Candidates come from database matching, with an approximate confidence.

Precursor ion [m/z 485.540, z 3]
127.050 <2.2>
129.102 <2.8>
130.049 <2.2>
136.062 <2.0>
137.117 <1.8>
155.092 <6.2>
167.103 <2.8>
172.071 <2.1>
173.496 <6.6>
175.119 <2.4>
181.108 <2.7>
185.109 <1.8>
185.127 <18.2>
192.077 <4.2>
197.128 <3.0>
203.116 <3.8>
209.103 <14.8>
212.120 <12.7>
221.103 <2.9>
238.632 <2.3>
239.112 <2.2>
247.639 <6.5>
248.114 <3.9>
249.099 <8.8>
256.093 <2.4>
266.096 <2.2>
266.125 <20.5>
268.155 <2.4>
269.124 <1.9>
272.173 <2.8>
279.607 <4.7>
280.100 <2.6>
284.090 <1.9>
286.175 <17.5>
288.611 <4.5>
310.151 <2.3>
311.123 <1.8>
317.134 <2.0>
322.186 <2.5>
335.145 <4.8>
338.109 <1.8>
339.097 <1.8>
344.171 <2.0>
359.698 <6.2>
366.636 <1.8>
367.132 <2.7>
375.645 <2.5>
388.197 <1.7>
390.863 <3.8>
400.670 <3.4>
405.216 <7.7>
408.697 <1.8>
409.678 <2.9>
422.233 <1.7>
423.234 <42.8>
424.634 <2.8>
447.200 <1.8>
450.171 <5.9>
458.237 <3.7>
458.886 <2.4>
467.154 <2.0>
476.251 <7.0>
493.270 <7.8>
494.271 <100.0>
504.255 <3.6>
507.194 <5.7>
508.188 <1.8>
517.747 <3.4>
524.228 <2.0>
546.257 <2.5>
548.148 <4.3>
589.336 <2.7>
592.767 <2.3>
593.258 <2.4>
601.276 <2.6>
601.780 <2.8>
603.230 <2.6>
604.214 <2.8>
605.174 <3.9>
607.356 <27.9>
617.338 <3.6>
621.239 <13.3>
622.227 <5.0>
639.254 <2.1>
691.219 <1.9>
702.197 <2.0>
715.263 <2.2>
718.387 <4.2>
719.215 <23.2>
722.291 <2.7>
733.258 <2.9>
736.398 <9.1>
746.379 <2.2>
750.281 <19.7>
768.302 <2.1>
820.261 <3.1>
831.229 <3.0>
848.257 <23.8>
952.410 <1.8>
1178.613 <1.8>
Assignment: HQS[+79.9663]DGNEIAHTR[+10.0083]
Chance of being right: 0.99
Matched intensity: 71%
Backbone bonds with an ion: 9 of 11
Observed mass: 1453.598 Da
Residues the ladder does not order: H1-Q2, S3-D4
Labelled peaks: internal GN = 172.071; internal AH-CO = 181.108; y1 = 185.127; y3-H2O 2+ = 203.116; internal AH = 209.103; y3 2+ = 212.120; internal HT-H2O = 221.103; y4-H2O 2+ = 238.632; internal HT = 239.112; y4 2+ = 247.639; b2-H2O = 248.114; b2-NH3 = 249.099; b2 = 266.125; y2 = 286.175; internal AHT = 310.151; b6-H3PO4 2+ = 311.123; internal IAH = 322.186; b3-H3PO4 = 335.145; y6-H2O 2+ = 359.698; b7-H3PO4 2+ = 375.645; y3 = 423.234; b7 2+ = 424.634; b4-H3PO4 = 450.171; y4 = 494.271; b5-H3PO4 = 507.194; y10-H3PO4 2+ = 546.257; b4 = 548.148; b5 = 605.174; y5 = 607.356; b6-H3PO4 = 621.239; a6 = 691.219; y6-H2O = 718.387; b6 = 719.215; y6 = 736.398; b7-H3PO4 = 750.281; a7 = 820.261; b7-NH3 = 831.229; b7 = 848.257

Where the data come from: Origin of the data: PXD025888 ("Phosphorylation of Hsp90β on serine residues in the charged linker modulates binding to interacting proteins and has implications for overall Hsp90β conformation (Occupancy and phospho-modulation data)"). Source organism: Homo sapiens. Instrument of acquisition: Orbitrap Fusion.